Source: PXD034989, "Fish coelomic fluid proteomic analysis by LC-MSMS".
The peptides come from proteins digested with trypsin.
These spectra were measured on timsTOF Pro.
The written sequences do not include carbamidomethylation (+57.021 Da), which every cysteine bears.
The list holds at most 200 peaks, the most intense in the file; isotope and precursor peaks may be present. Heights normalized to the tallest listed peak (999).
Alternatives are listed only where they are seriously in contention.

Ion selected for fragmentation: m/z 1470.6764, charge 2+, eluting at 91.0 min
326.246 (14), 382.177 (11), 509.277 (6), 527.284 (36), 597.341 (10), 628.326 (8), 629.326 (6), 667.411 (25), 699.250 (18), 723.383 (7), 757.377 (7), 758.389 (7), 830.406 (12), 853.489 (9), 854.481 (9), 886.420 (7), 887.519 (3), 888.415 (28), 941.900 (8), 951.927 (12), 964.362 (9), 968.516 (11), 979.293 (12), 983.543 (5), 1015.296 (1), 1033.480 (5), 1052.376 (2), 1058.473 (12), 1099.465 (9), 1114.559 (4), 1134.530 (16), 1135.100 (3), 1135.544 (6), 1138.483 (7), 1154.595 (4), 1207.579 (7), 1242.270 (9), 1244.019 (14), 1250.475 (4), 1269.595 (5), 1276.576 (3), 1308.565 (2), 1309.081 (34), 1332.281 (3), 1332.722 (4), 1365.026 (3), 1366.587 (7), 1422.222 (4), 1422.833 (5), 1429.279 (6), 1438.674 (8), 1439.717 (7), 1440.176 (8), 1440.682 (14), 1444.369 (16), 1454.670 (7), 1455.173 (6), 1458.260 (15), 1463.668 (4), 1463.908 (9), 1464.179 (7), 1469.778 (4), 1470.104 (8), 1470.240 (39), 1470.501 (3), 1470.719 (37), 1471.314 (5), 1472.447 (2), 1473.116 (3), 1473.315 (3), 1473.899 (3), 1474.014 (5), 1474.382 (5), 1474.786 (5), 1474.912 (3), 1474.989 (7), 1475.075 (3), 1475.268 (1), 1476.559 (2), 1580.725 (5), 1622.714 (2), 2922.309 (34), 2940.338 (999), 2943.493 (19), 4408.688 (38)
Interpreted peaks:
mz,ion
527.284,y5
628.326,y6
757.377,y7
886.420,y8
1033.480,y9
1134.530,y10
1580.725,y14
326.246,b3
667.411,b6
853.489,b7
1622.714,b13
509.277,y5-18
1438.674,precursor-64(2+)
2940.338,precursor
629.326,y6 13C
Likeliest peptide: VIILNNWEM(+15.99)CADM(+15.99)LATFEETPDPAK
Match probability: 60%
Also possible: none found
Precursor neutral mass: 2939.338 Da